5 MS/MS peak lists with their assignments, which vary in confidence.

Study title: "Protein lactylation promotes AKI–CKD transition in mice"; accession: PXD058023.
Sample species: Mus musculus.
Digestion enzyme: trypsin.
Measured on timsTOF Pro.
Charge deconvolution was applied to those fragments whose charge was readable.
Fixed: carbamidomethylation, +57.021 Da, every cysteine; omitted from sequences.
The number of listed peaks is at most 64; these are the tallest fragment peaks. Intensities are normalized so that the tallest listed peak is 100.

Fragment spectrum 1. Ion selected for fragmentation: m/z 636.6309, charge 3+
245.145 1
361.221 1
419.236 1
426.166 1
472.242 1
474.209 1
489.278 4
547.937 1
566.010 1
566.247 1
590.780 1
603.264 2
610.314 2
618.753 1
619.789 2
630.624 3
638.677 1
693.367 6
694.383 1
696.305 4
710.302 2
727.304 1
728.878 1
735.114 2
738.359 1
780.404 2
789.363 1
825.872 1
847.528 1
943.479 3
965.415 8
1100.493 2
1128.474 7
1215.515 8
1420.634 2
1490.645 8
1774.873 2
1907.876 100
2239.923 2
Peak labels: 361.221 y3 | 489.278 y5 | 245.145 y5++ | 693.367 y7 | 780.404 y8 | 943.479 y9 | 472.242 y9++ | 965.415 b7 | 1128.474 b8 | 1215.515 b9 | 710.302 b11++ | 1490.645 b12 | 474.209 b7-H2O++ | 1100.493 a8 | 630.624 precursor-H2O+++ | 1907.876 precursor
Best match: THHEMK[hydroxyisobutyryl]DYSGFAGVSR
Estimated confidence: 40%
Next best: -

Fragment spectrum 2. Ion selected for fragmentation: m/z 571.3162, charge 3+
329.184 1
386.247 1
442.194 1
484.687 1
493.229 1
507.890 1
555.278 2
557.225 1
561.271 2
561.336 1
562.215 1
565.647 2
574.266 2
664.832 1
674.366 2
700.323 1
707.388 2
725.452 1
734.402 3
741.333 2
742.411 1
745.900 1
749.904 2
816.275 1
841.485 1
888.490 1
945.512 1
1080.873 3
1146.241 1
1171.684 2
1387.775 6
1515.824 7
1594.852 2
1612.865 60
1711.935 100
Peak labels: 561.271 y5 | 674.366 y6 | 888.490 y7 | 945.512 y8 | 1171.684 y10 | 1515.824 y13 | 1612.865 y14 | 749.904 y13-NH3++ | 1594.852 y14-H2O | 565.647 precursor-NH3+++ | 1711.935 precursor | 329.184 internal-TNI | 442.194 internal-PETN | 555.278 internal-PETNI
Best match: VPETNILGK[hydroxyisobutyryl]IGHGYK
Estimated confidence: 90%
Next best: -
Monoisotopic mass: 1710.9305 Da; Protein: Short/branched chain specific acyl-CoA dehydrogenase, mitochondrial (Acadsb, Q9DBL1); Order not shown by the fragments: E3-N5, G11-K15

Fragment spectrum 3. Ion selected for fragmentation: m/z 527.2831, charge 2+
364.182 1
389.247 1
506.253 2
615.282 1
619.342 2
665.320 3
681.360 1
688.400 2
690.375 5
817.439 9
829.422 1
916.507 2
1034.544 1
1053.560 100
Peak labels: 506.253 y5 | 690.375 y7 | 364.182 b2 | 619.342 b5 | 1053.560 precursor
Best match: YK[Lactyl]AIASNSK
Estimated confidence: 40%
Next best: -

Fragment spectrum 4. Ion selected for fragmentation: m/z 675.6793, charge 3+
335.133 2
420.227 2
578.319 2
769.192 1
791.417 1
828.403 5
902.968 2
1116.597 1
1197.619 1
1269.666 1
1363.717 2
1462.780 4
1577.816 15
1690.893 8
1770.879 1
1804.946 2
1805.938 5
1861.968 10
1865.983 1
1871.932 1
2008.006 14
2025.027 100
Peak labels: 828.403 y7 | 578.319 y9++ | 1363.717 y11 | 1462.780 y12 | 1577.816 y13 | 1690.893 y14 | 1804.946 y15 | 902.968 y15++ | 1861.968 y16 | 335.133 b3 | 1197.619 b10 | 2025.027 precursor | 1805.938 y15 M+1
Best match: YGNIDVAHLK[hydroxyisobutyryl]AMVDQHK
Estimated confidence: 85%
Next best: -
Monoisotopic mass: 2024.0149 Da; Protein: Glycine dehydrogenase (decarboxylating), mitochondrial (Gldc, Q91W43); Order not shown by the fragments: A7-H8, L9-K10, A11-K17

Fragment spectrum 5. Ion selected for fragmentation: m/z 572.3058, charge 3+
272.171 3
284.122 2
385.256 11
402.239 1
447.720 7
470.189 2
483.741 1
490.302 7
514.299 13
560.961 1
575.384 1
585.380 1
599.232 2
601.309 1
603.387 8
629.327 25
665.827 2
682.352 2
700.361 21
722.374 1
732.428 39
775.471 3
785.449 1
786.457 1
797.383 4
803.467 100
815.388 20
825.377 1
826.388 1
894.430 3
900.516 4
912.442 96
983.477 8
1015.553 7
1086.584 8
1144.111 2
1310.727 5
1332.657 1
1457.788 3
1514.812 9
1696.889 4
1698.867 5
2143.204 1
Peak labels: 272.171 y2 | 385.256 y3 | 514.299 y4 | 629.327 y5 | 700.361 y6 | 815.388 y7 | 912.442 y8 | 983.477 y9 | 490.302 b3 | 603.387 b4 | 732.428 b5 | 803.467 b6 | 402.239 b6++ | 900.516 b7 | 1015.553 b8 | 1086.584 b9 | 601.309 b10++ | 665.827 b11++ | 722.374 b12++ | 682.352 y6-H2O | 797.383 y7-H2O | 894.430 y8-H2O | 447.720 y8-H2O++ | 585.380 b4-H2O | 785.449 b6-H2O | 775.471 a6 | 284.122 internal-APD
Best match: KFK[hydroxyisobutyryl]LEAPDADELPR
Estimated confidence: 75%
Next best: K[hydroxyisobutyryl]FKLEAPDADELPR (15%)
Protein: Aconitate hydratase, mitochondrial (Aco2, Q99KI0)